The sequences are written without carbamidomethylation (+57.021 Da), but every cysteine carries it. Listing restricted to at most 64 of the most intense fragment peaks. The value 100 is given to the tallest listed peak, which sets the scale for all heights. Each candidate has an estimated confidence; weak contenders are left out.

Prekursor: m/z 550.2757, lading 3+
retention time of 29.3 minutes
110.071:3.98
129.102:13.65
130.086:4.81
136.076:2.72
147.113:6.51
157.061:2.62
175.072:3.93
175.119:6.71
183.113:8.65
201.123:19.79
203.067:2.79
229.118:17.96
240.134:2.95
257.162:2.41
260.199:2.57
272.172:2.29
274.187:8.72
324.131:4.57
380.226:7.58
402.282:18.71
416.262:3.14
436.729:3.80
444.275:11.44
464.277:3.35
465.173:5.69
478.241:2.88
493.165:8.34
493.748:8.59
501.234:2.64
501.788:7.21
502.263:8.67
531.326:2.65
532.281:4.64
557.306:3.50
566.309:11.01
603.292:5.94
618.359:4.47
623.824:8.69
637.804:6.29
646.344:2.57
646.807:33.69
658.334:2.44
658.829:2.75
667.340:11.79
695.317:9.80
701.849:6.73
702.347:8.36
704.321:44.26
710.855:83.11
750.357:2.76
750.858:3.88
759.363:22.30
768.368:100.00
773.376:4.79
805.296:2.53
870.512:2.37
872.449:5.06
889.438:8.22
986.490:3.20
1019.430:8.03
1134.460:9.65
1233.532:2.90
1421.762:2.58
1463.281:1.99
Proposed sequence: IDSSDEDRISEVRK
Posterior probability: 0.99
Elemental formula: C66H113N21O28
Monoisotopic mass: 1647.8064 Da
Mass error: -0.7 ppm
Explained intensity: 59%
Bond coverage: 11 of 13
From protein: Synaptojanin-1 (SYNJ1, O43426)
Protein's organism: Homo sapiens
Assignments: y1-H2O 129.102, y1-NH3 130.086, y1 147.113, internal SS-H2O 157.061, internal SS 175.072, a2 201.123, internal DS 203.067, b2 229.118, y4-H2O 2+ 257.162, y3 402.282, y7 2+ 444.275, y8 2+ 501.788, y4 531.326, y9-H2O 2+ 557.306, y9 2+ 566.309, y5 618.359, y10 2+ 623.824, y11-H2O 2+ 658.334, y11-NH3 2+ 658.829, y11 2+ 667.340, y12-H2O 2+ 701.849, y12-NH3 2+ 702.347, y12 2+ 710.855, y13-H2O 2+ 759.363, y13 2+ 768.368, y7-NH3 870.512

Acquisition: The sample under study is from Homo sapiens. Conditions of this sample: clinical group: histologically normal; time: adult; material: frontal cortex; extract: basic reversed-phase peptide fractionation; method: basic reversed-phase fractionation, LTQ Orbitrap Elite; fraction: 04. Digestion protease: trypsin. Precursors were fragmented using HCD.